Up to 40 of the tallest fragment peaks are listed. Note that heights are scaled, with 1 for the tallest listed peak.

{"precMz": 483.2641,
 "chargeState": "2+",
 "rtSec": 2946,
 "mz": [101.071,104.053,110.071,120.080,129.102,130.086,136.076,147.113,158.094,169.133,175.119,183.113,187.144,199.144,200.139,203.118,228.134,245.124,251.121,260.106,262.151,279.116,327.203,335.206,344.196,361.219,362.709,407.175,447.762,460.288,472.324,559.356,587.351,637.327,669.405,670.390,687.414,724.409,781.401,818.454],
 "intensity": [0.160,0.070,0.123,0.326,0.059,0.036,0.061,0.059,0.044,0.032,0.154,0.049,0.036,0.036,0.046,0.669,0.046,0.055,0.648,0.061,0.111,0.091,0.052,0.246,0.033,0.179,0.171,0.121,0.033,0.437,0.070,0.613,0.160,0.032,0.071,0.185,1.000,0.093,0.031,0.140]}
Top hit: FMQVVVSR
Confidence in the match: 99%
Other contenders: none in contention
PTMs: none
Bonds covered: 7 of 7
Protein match: Hepatocyte growth factor receptor (MET, P08581)
Residues: 462-469
Organism: Homo sapiens
Annotated peaks: [(101.071, "imm Q"), (104.053, "imm M"), (120.080, "imm F"), (158.094, "y1-17"), (175.119, "y1"), (199.144, "int. VV"), (200.139, "int. QV-28"), (228.134, "int. QV"), (245.124, "y2-17"), (251.121, "a2"), (260.106, "int. MQ"), (262.151, "y2"), (279.116, "b2"), (327.203, "int. QVV"), (335.206, "y6-18^2+"), (344.196, "y3-17"), (361.219, "y3"), (407.175, "b3"), (460.288, "y4"), (559.356, "y5"), (669.405, "y6-18"), (670.390, "y6-17"), (687.414, "y6"), (818.454, "y7")]

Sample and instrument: Source organism: Homo sapiens. Recorded for this sample: material: retinal pigment epithelium, organelle-enriched fraction; clinical group: early AMD (Minnesota Grading System stage 2). Cleavage enzyme: trypsin. The instrument was Orbitrap Fusion Lumos.